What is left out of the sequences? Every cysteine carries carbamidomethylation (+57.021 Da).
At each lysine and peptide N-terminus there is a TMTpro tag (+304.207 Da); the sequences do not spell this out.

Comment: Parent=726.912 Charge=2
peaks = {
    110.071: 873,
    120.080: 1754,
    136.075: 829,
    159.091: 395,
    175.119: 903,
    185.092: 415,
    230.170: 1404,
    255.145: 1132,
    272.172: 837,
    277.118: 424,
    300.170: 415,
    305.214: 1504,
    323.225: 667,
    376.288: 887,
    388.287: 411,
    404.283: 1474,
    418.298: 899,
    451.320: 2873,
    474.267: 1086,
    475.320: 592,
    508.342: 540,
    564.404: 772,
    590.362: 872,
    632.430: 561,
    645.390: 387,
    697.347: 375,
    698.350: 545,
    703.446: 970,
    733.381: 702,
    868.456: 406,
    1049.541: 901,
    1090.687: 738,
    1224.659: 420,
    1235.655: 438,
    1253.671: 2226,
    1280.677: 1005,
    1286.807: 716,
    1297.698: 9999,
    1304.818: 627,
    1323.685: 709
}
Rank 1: VWLFETTPR
Estimated confidence: very strong
Elemental formula: C63[13C]7H106N14[15N]2O17
Calculated mass: 1451.8097 Da
Explained intensity: 29%
Bonds covered: 6 of 8
Protein match: Lysophospholipid acyltransferase 5 (Lpcat3, Q91V01)
Residues: 321-329
Observed mass: 1451.809 Da
Order not fixed by the main ion series: F4-E5
Explained peaks: 120.080 (immonium F); 159.091 (immonium W); 175.119 (y(1)); 255.145 (y(2)-NH3); 272.172 (y(2)); 305.214 (whole tag); 376.288 (a(1)); 404.283 (b(1)); 474.267 (y(4)); 590.362 (b(2)); 703.446 (b(3)); 1049.541 (y(8))

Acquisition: Species of origin: Mus musculus. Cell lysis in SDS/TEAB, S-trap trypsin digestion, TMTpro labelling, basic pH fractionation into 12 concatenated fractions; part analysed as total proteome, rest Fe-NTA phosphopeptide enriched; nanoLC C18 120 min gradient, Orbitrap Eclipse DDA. Sample details: material: chondrocytes; extract: total protein (unenriched); fraction: 07. Proteins were cut into peptides with trypsin.